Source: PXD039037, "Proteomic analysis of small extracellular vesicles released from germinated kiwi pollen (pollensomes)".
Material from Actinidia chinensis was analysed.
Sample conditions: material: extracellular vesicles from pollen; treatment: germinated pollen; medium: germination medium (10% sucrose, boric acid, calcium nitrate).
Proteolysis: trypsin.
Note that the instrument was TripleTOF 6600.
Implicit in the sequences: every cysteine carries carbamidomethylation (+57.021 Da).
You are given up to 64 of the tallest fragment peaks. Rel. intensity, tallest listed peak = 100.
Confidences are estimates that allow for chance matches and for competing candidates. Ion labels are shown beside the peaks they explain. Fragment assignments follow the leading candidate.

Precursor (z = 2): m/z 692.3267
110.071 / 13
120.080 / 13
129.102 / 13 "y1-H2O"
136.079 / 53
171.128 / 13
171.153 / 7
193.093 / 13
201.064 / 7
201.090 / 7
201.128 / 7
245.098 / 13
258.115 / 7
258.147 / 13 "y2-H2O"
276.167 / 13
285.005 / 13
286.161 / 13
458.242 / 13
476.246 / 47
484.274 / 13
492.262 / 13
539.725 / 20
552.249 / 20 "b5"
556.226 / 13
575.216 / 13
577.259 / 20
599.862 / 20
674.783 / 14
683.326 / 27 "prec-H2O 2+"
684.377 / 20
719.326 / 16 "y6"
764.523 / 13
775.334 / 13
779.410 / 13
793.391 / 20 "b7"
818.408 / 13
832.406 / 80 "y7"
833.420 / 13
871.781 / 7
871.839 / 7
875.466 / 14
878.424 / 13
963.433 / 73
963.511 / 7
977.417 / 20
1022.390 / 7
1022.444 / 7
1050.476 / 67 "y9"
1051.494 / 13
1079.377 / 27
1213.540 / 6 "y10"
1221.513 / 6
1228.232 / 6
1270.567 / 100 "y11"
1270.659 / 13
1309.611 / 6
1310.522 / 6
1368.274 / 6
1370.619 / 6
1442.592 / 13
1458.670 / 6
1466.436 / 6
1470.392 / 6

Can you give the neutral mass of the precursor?
1382.639 Da, obtained as 2 × (m/z − 1.00728).

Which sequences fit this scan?
IGYSMIQDAEEK (prob. 0.99)